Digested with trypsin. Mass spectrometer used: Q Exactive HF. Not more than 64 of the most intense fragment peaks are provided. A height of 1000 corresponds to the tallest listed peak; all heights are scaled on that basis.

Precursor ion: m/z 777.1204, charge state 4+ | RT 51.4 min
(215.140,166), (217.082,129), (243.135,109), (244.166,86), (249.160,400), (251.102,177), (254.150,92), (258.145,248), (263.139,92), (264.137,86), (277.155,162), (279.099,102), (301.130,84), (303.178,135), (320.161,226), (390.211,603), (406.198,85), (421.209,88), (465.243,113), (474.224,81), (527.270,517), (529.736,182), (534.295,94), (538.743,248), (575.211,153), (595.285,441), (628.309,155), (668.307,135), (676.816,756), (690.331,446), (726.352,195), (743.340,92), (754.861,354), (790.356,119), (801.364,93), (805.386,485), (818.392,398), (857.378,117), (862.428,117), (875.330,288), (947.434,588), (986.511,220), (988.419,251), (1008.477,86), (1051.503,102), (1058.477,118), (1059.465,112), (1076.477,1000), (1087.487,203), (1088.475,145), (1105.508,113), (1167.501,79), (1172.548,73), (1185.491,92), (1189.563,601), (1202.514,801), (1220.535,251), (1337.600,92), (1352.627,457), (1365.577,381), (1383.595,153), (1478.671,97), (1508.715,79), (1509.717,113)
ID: ESFNDYHLVDYLTGVYLEEQYHSQR
Certainty: 99%
Mods: none; Formula: C140H197N35O46; Theoretical neutral mass: 3104.4152 Da; Precursor mass error: +12.0 ppm; Explained intensity: 88%
Peak assignments:
303.178 → y2
390.211 → y3
527.270 → y4
264.137 → y4++
690.331 → y5
818.392 → y6
947.434 → y7
474.224 → y7++
1076.477 → y8
538.743 → y8++
1189.563 → y9
595.285 → y9++
1352.627 → y10
676.816 → y10++
726.352 → y11++
1508.715 → y12
754.861 → y12++
805.386 → y13++
217.082 → b2
1220.535 → b10
1383.595 → b11
801.364 → y6-NH3
529.736 → y8-H2O++
668.307 → y10-NH3++
575.211 → b5-H2O
875.330 → b7-H2O
988.419 → b8-H2O
1087.487 → b9-H2O
1088.475 → b9-NH3
1202.514 → b10-H2O
1365.577 → b11-H2O
1478.671 → b12-H2O
790.356 → b13-H2O++
215.140 → int LT
243.135 → int LE
249.160 → int YL-CO
251.102 → int DY-CO
258.145 → int TGV
263.139 → int VY
277.155 → int YL
279.099 → int DY
301.130 → int YH
320.161 → int GVY
406.198 → int YLE
421.209 → int TGVY
465.243 → int HLVD
1509.717 → y12 13C